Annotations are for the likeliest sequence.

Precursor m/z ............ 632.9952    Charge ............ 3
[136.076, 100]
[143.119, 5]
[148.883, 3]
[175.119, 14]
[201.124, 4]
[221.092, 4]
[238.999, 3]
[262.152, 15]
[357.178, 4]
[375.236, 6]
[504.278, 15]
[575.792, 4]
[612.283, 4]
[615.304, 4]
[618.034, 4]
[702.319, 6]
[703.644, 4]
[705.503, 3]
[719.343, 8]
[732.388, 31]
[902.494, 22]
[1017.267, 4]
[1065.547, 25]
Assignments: 136.076 is imm(Y) | 175.119 is y1 | 201.124 is internal-LS | 221.092 is internal-YG | 262.152 is y2 | 357.178 is internal-ELN | 375.236 is y3 | 504.278 is y4 | 615.304 is y5-H2O | 719.343 is b6 | 732.388 is y6 | 902.494 is y8
Candidates, best first:
1. QAELNYIYGLVEELSR | almost certain
Modified residues: none
Chemical formula: C85H133N21O28
Precursor mass error: +0.5 ppm
Bond coverage: 7 of 15
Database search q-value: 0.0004
Species: Sordaria macrospora
Termini: one end was not made by the enzyme
Order not fixed by the main ion series: Q1-Y6, I7-Y8, G9-L10, V11-E12

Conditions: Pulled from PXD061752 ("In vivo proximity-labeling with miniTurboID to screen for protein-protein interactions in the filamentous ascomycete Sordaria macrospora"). Species of origin: Sordaria macrospora. Conditions of this sample: material: mycelium, biotin affinity-enriched proteins; medium: Biomalt maize medium. The enzyme used for digestion was trypsin. The instrument in this experiment was Q Exactive HF. Charge deconvolution was applied to those fragments whose charge was readable.